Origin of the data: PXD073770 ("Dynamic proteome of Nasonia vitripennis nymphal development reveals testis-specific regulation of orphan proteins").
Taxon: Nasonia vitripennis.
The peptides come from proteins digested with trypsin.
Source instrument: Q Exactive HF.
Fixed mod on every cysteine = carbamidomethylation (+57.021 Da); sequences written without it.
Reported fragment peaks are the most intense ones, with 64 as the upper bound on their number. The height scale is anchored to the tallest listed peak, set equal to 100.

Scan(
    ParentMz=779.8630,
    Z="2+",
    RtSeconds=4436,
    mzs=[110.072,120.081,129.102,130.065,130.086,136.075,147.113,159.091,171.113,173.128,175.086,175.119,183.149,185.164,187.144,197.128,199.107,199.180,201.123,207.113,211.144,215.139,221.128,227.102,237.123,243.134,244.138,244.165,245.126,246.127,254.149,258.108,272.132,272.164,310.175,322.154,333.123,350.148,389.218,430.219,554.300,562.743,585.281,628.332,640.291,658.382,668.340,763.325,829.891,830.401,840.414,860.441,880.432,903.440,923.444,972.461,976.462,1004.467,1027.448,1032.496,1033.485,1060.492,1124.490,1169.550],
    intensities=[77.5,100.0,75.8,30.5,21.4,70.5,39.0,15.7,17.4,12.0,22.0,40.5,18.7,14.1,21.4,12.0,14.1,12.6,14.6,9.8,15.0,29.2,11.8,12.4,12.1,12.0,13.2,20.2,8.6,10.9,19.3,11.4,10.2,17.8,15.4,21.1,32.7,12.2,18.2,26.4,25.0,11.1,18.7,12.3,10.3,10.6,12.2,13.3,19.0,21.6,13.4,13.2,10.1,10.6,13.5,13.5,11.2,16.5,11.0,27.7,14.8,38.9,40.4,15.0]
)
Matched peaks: 120.081 = immonium F, 136.075 = immonium Y, 171.113 = b2, 175.119 = y1, 244.165 = a3, 254.149 = b3-H2O, 272.164 = b3, 322.154 = y2, 562.743 = y8++, 763.325 = y5, 1027.448 = y7, 1060.492 = y8-CH4SO, 1124.490 = y8
Putative peptide: IGTYPTYYFMM(+15.99)R
ID confidence: leaning, 80%
Next best: IGTYPTYYFM(+15.99)MR (doubtful, 10%)
The peaks do not settle the modification site.
Source protein: Uncharacterized protein (A0A7M7IP25) | Position in protein: 357-368 | Taxon: Nasonia vitripennis